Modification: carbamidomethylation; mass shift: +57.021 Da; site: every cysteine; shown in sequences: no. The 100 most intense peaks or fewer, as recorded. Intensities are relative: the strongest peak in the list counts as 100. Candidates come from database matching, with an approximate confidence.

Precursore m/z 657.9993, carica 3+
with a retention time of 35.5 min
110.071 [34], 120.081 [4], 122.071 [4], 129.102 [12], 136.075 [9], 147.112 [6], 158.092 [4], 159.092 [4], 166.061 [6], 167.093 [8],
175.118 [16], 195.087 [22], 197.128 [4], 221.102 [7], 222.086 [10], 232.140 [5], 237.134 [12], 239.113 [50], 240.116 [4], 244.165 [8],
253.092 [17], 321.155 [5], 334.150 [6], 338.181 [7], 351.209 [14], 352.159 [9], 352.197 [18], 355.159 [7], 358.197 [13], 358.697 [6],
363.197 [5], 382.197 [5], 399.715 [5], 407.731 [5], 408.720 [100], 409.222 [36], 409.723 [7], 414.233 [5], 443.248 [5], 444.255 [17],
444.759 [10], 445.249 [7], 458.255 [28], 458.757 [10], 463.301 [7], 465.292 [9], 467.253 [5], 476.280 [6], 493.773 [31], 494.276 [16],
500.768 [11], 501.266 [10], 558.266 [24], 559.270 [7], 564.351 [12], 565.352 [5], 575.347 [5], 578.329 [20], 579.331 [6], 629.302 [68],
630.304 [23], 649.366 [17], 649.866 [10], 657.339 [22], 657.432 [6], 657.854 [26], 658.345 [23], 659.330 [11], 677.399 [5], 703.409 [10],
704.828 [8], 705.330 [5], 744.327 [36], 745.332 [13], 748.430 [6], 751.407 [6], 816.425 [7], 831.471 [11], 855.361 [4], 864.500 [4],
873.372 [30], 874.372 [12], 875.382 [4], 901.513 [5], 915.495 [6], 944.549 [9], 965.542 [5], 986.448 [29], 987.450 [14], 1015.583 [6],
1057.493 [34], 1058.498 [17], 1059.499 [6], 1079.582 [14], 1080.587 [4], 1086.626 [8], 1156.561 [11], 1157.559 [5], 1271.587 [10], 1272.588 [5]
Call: THLLVHDVALEDAGYYR
Match confidence: near certain
Modified residues: none
Calculated mass: 1970.9850 Da
Explained intensity: 64%
Protein's organism: Homo sapiens
Neutral mass: 1970.976 Da
Marked peaks:
m/z 408.720: b7++
m/z 629.302: y5
m/z 239.113: b2
m/z 409.222: b7++ iso1
m/z 744.327: y6
m/z 110.071: imm. H
m/z 1057.493: y9
m/z 493.773: b9++
m/z 873.372: y7
m/z 986.448: y8
m/z 458.255: b8++
m/z 558.266: y4
m/z 630.304: y5 iso1
m/z 352.197: b3
m/z 1058.498: y9 iso1
m/z 253.092: internal-HD
m/z 175.118: y1
m/z 494.276: b9++ iso1
m/z 351.209: b6++
m/z 987.450: y8 iso1
m/z 745.332: y6 iso1
m/z 564.351: b5
m/z 237.134: internal-VH
m/z 874.372: y7 iso1
m/z 1156.561: y10
m/z 1271.587: y11
m/z 458.757: b8++ iso1
m/z 136.075: imm. Y
m/z 352.159: internal-VHD
m/z 704.828: y12++
m/z 338.181: y2
m/z 463.301: internal-HLLV
m/z 221.102: b2-H2O
m/z 409.723: b7++ iso2
m/z 559.270: y4 iso1
m/z 1059.499: y9 iso2
m/z 915.495: b8
m/z 705.330: y12++ iso1
m/z 1272.588: y11 iso1
m/z 399.715: b7-H2O++
m/z 565.352: b5 iso1
m/z 1157.559: y10 iso1
m/z 321.155: y2-NH3
m/z 855.361: y7-H2O
m/z 240.116: b2 iso1
m/z 875.382: y7 iso2
m/z 158.092: y1-NH3

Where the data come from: The sample analysed here came from Homo sapiens. Fragmentation method: HCD.